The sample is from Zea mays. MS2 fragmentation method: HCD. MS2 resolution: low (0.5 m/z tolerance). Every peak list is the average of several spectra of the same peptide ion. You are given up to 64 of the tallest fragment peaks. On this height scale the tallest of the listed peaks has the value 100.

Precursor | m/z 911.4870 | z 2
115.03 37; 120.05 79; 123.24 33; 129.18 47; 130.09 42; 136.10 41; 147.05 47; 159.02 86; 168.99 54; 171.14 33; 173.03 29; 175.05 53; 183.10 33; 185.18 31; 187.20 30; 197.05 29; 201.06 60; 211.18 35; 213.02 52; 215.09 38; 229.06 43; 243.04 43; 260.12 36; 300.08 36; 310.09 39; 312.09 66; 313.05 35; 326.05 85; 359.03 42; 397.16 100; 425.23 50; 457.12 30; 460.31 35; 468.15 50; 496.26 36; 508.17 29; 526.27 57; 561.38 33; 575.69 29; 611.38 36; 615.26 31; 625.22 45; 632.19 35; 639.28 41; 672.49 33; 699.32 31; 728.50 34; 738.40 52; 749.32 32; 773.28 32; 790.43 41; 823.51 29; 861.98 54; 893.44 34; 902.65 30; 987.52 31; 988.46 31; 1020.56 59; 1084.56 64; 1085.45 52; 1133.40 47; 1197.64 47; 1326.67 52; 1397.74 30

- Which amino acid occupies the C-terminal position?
  Lysine, K.

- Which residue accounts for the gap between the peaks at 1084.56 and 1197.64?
  Taking the difference yields 113.08, in agreement with leucine or isoleucine (L/I), residue mass 113.08.

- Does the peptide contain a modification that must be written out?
  Yes, specifically oxidation on M9.

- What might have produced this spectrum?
  VPDLAEIFM(ox)SAATSLLK
Assignment confidence: 99%

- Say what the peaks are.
  - y_1 +K, 147.05
- y_2 +L, 260.12
- y_4 +SL, 460.31
- y_5 +T, 561.38
- y_8 +SAA, 790.43
- y_10 +FM(ox), 1084.56
- y_11 +I, 1197.64
- y_12 +E, 1326.67
- y_13 +A, 1397.74
- y_13(2+), 699.32
- y_16(2+) +PDL, 861.98
- b_2 +VP, 197.05
- b_3 +D, 312.09
- b_4 +L, 425.23
- b_5 +A, 496.26
- b_6 +E, 625.22
- b_7 +I, 738.40
- p-H2O(2+), 902.65
- imm. F, 120.05
- y_10+i, 1085.45

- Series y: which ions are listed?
  y1, y2, y4, y5, y8, y10, y11, y12, y13 and y16.

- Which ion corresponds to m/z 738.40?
  The peak at m/z 738.40 is assigned to b_7, which represents the first 7 residues (VPDLAEI), charge 1+.

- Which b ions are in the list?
  b2, b3, b4, b5, b6 and b7.